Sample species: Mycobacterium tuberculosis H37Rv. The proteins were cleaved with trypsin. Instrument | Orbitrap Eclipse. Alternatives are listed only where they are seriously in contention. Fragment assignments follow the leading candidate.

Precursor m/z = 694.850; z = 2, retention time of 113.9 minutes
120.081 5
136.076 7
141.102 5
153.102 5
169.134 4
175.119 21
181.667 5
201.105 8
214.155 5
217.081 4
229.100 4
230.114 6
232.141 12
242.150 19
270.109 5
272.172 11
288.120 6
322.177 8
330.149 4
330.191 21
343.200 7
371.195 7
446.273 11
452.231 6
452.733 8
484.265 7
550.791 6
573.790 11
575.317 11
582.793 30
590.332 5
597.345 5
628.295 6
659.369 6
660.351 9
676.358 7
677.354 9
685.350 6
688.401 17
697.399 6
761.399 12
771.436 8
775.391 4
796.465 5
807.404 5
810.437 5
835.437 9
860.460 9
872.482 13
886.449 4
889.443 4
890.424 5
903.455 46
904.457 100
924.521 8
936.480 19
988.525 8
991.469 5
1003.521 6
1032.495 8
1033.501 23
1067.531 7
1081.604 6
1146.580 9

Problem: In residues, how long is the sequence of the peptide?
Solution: Length: 12 residues.

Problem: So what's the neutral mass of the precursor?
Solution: First m/z − 1.00728, then × 2: 1387.685 Da.

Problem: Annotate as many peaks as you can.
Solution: y1 +R = 175.119, y2 +G = 232.141, y4 +TI = 446.273, y5 +E = 575.317, y6 +L = 688.401, y7 +M(ox) = 835.437, y8 +T = 936.480, y9 +M = 1067.531, y10++ +P = 582.793, b3 +(pyro)-QLP = 322.177, y7-CH4SO = 771.436, y8-CH4SO = 872.482, y9-CH4SO = 1003.521, y10-CH4SO++ = 550.791, y10-H2O++ = 573.790, int PMT = 330.149

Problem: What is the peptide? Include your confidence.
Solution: (pyro)-QLPMTM(ox)LETIGR (99%)

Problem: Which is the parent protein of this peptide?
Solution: Conserved protein (Rv1871c, P95144), residues 26 to 37.

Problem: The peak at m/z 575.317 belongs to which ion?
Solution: The ion at m/z 575.317 is y5, corresponding to the last 5 residues (ETIGR), charge 1+.

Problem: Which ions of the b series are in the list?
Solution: b3.

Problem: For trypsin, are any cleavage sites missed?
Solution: Missed cleavages: none.